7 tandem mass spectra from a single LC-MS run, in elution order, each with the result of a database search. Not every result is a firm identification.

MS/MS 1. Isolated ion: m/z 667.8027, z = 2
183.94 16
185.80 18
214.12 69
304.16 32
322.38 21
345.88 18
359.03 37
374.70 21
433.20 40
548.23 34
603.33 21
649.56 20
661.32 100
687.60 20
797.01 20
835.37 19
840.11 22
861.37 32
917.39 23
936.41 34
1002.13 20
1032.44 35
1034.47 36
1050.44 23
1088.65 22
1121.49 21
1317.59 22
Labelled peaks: {"304.16": "y2", "433.20": "y3", "548.23": "y4", "661.32": "y5", "936.41": "y7", "1050.44": "y8", "1121.49": "y9", "214.12": "b3", "861.37": "y6-H2O", "1032.44": "y8-H2O"}
Peptide call: AAAANGW(diox)IDEER, probability 90%
Modified residues: dioxidation on W7; Calculated mass: 1333.5899 Da; Precursor error: +0.7 ppm; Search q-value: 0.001; Species: Chlorobaculum tepidum

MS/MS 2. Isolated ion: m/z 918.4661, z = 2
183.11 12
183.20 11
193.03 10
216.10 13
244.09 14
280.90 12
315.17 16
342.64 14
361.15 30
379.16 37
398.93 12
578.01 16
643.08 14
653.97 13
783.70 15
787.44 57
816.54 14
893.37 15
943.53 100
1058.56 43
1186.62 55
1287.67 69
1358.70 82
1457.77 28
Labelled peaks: {"787.44": "y8", "943.53": "y10", "1058.56": "y11", "1186.62": "y12", "1287.67": "y13", "1358.70": "y14", "1457.77": "y15", "379.16": "b3", "361.15": "b3-H2O", "216.10": "SQ internal", "244.09": "QN(deam) internal", "315.17": "SQV internal"}
Peptide call: YSQVATQN(deam)GVTGAQAALR, probability 90%
Modified residues: deamidation on N8; Calculated mass: 1834.9173 Da; Precursor error: +0.2 ppm; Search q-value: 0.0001; Species: Chlorobaculum tepidum

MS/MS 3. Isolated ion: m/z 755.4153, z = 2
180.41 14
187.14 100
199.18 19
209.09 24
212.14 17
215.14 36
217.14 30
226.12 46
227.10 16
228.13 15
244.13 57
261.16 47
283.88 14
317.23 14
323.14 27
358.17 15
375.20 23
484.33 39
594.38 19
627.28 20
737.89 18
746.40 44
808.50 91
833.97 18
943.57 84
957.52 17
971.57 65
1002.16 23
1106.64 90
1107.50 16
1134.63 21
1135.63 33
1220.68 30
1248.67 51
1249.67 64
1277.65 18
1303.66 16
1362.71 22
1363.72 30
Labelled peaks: {"261.16": "y2", "375.20": "y3", "215.14": "b2", "484.33": "b4", "808.50": "b7", "971.57": "b8", "1134.63": "b9", "1248.67": "b10", "1362.71": "b11", "244.13": "y2-NH3", "358.17": "y3-NH3", "187.14": "a2", "943.57": "a8", "1106.64": "a9", "1220.68": "a10", "746.40": "parent-NH3²⁺", "228.13": "IN internal", "1135.63": "b9 M+1", "1249.67": "b10 M+1", "1363.72": "b11 M+1"}
Peptide call: TIIRPINYYNNK at M+1, probability 99%
Modified residues: none; Calculated mass: 1507.8147 Da; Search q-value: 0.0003; Species: Chlorobaculum tepidum

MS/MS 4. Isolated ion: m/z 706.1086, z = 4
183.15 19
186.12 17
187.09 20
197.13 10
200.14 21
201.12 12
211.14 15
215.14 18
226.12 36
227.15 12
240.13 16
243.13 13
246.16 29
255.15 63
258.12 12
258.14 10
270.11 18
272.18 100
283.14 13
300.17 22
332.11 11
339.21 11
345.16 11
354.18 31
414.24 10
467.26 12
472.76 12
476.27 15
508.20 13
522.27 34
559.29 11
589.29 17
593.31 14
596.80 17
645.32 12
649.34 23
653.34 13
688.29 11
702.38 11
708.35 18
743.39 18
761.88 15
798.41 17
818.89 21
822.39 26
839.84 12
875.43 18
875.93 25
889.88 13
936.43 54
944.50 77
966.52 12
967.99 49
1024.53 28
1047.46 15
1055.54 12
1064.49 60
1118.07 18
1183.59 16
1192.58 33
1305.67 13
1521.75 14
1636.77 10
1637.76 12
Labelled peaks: {"246.16": "y2", "522.27": "y4", "708.35": "y5", "822.39": "y6", "936.43": "y7", "1064.49": "y8", "1192.58": "y9", "596.80": "y9²⁺", "1305.67": "y10", "653.34": "y10²⁺", "1521.75": "y12", "1636.77": "y13", "818.89": "y13²⁺", "875.43": "y14²⁺", "967.99": "y16²⁺", "1024.53": "y17²⁺", "300.17": "b2", "1047.46": "y8-NH3", "272.18": "a2", "186.12": "GK internal", "215.14": "LE-CO internal", "243.13": "LE internal", "258.12": "AW internal", "332.11": "DSE internal", "345.16": "SAW internal", "414.24": "GKID internal", "875.93": "y14²⁺ M+1"}
Peptide call: WLESAWIGKIDSEIKQNNWFEAR at M+1, probability 99%
Modified residues: none; Calculated mass: 2819.4031 Da; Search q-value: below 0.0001; Species: Chlorobaculum tepidum

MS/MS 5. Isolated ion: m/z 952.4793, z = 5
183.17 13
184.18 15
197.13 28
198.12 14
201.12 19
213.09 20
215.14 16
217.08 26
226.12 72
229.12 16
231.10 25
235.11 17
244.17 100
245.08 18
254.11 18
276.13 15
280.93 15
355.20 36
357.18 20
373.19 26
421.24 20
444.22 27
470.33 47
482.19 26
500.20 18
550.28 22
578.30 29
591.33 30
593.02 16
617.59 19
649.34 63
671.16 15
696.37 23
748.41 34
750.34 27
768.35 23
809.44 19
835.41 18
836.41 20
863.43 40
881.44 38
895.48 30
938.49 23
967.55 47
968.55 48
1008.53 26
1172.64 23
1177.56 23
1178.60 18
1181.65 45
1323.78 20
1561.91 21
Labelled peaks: {"244.17": "y2", "1181.65": "y10", "591.33": "y10²⁺", "1008.53": "y17²⁺", "217.08": "b2", "768.35": "b7", "881.44": "b8", "355.20": "y3-H2O", "500.20": "b5-H2O", "750.34": "b7-H2O", "863.43": "b8-H2O", "357.18": "QID internal", "373.19": "PQF internal", "444.22": "PQFA internal", "696.37": "PQKDQV internal"}
Peptide call: ESETAIHLPFSIYLKDFQIDEYTPQFALYDPQKDQVIEPK at M+2, probability 55% or ESETAIHLPFSIYLKDFQ(deam)IDEYTPQFALYDPQKDQVIEPK at M+1, probability 5%
The extra dalton could be deamidation or an isotope peak.

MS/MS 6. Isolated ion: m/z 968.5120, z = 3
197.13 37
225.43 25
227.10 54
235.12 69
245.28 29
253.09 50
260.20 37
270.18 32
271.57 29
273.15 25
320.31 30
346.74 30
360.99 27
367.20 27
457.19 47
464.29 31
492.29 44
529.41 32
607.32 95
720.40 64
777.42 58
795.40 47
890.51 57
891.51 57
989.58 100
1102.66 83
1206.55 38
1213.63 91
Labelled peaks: {"260.20": "y2", "795.40": "y7", "1213.63": "y11", "492.29": "b5", "607.32": "b6", "720.40": "b7", "777.42": "b8", "890.51": "b9", "989.58": "b10", "1102.66": "b11", "464.29": "a5", "227.10": "PE internal", "235.12": "PH internal", "253.09": "HD internal", "270.18": "GLV internal", "457.19": "PETE internal", "891.51": "b9 M+1"}
Peptide call: AGLLHDIGLVLPETEMPHALAGMEFLK at M+1, probability 90%
Modified residues: none; Calculated mass: 2901.5133 Da; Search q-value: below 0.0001; Species: Chlorobaculum tepidum

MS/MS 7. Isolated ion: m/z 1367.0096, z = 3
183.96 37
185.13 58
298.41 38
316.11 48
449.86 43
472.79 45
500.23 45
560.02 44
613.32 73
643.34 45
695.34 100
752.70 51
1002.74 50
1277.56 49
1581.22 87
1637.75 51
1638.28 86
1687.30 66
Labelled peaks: {"695.34": "y7", "1277.56": "y12", "1581.22": "y27²⁺", "1637.75": "y28²⁺", "1687.30": "y29²⁺", "185.13": "b2", "613.32": "b6", "316.11": "DEA internal"}
Peptide call: ALLDEAIVLIEDEDRYLFFEN(deam)LAQDQTTHGGTFGEK, probability 40% or ALLDEAIVLIEDEDRYLFFENLAQ(deam)DQTTHGGTFGEK, probability 15% or ALLDEAIVLIEDEDRYLFFENLAQDQ(deam)TTHGGTFGEK, probability 5%

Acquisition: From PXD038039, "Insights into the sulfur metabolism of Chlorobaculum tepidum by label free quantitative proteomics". The sample originates from Chlorobaculum tepidum TLS. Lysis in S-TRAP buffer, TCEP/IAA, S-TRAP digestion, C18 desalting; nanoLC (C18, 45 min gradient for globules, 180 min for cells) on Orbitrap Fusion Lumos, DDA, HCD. Sample conditions: material: whole cell lysate; time: 40 hours post incubation. Digestion enzyme: trypsin. For these spectra the fragmentation method was HCD.